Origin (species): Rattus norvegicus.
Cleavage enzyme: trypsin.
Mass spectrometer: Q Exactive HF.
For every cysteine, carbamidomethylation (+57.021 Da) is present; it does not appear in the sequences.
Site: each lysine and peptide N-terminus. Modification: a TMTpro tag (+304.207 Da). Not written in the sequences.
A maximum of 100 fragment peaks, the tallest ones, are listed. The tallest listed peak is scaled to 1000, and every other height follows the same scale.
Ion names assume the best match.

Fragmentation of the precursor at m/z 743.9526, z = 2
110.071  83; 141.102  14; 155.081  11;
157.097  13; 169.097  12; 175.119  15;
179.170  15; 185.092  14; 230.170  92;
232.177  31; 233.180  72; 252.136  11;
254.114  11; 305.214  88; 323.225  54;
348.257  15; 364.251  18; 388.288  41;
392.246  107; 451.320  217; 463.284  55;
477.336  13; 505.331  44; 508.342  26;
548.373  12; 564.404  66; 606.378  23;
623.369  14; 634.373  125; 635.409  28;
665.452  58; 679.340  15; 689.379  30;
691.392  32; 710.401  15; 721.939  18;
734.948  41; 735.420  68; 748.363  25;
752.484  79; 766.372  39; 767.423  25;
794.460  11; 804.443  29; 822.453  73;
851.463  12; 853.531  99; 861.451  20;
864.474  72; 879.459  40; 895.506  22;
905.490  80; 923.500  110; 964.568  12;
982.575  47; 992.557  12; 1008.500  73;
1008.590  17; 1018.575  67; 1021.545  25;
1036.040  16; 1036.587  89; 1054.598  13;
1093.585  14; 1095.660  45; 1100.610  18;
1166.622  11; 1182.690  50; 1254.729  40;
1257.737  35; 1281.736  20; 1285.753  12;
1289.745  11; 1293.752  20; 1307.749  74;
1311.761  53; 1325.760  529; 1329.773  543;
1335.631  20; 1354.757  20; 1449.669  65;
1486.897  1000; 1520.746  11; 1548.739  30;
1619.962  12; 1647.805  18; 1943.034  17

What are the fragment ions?
305.214 -> intact tag; 364.251 -> a1+; 392.246 -> b1+; 451.320 -> y1+; 477.336 -> a2+; 505.331 -> b2+; 564.404 -> y2+; 606.378 -> a3+; 634.373 -> b3+; 665.452 -> y3+; 734.948 -> precursor-H2O++; 735.420 -> b4+; 752.484 -> y4+; 794.460 -> a5+; 804.443 -> b5-H2O+; 822.453 -> b5+; 853.531 -> y5+; 895.506 -> a6+; 905.490 -> b6-H2O+; 923.500 -> b6+; 964.568 -> y6-H2O+; 982.575 -> y6+; 1008.590 -> a7+; 1018.575 -> b7-H2O+; 1036.587 -> b7+; 1095.660 -> y7+; 1486.897 -> precursor+

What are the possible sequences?
* SLETSTIK (prob. 0.99)